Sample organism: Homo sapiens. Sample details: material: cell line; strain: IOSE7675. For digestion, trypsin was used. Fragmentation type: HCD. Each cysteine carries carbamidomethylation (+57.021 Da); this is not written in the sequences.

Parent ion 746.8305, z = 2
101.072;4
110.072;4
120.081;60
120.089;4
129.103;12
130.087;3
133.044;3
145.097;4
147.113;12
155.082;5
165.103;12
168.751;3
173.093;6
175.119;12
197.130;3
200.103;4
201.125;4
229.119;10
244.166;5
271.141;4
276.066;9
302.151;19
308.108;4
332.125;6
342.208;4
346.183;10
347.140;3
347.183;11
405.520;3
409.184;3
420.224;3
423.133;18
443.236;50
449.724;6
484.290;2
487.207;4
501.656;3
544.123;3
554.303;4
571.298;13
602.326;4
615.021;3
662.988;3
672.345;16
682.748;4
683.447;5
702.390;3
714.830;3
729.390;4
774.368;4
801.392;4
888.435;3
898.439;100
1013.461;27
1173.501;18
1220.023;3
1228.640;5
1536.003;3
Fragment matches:
mz,ion
101.072,Imm-Q
120.081,Imm-F
133.044,Imm-C(cam)
145.097,a2
155.082,b2-H2O
173.093,b2
175.119,y1
276.066,internal CD
302.151,b3-H2O
308.108,internal FC
346.183,y3
423.133,internal FCD
443.236,y4
449.724,y8++
571.298,y5
672.345,y6
801.392,y7
898.439,y8
1013.461,y9
1173.501,y10
Peptide matches:
1. ATFCDPETQPNGR | secure
Chemical formula: C61H93N19O23S
Calculated monoisotopic mass: 1491.6412 Da
Intensity explained: 69%
Bonds covered: 10 of 12
Source protein: A disintegrin and metalloproteinase with thrombospondin motifs 12 (ADAMTS12, P58397)
Residues: 861-873
Taxon: Homo sapiens
Measured neutral mass: 1491.646 Da
Order not shown by the fragments: A1-T2, N11-G12